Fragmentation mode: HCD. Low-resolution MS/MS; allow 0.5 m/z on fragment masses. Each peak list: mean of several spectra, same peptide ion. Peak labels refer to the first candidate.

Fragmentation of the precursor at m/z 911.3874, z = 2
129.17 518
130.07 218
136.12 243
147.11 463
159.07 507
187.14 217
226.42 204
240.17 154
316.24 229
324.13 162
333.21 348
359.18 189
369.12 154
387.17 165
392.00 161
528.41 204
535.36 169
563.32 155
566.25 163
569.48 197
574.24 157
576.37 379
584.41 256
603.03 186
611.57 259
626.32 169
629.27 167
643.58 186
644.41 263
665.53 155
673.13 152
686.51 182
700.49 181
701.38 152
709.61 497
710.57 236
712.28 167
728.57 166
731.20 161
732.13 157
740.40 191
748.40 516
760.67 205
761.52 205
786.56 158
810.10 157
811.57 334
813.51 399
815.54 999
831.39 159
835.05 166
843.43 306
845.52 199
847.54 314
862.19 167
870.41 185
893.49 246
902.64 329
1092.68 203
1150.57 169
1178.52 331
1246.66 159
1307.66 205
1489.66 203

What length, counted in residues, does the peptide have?
Peptide length = 18 residues.

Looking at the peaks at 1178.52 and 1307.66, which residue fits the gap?
The match is glutamate (E): gap 129.14, residue mass 129.04.

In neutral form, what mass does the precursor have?
The m/z less the proton mass (1.00728), all multiplied by 2, is 1820.760 Da.

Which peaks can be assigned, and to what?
{"147.11": "y1+", "333.21": "y2+", "576.37": "y4+", "748.40": "y6+", "1178.52": "y12+", "1307.66": "y13+", "847.54": "y17++", "387.17": "b3+", "644.41": "b6+", "845.52": "b9+", "1246.66": "b14+", "1489.66": "b16+", "129.17": "y1-H2O+", "316.24": "y2-NH3+", "240.17": "b2-H2O+", "369.12": "b3-H2O+", "626.32": "b6-H2O+", "740.40": "b8-H2O+", "359.18": "a3+", "902.64": "prec-H2O++", "159.07": "imm W"}

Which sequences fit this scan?
KEEGAEGGSGGDGDGWWK, secure, 99%

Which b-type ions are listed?
b3, b6, b9, b14 and b16.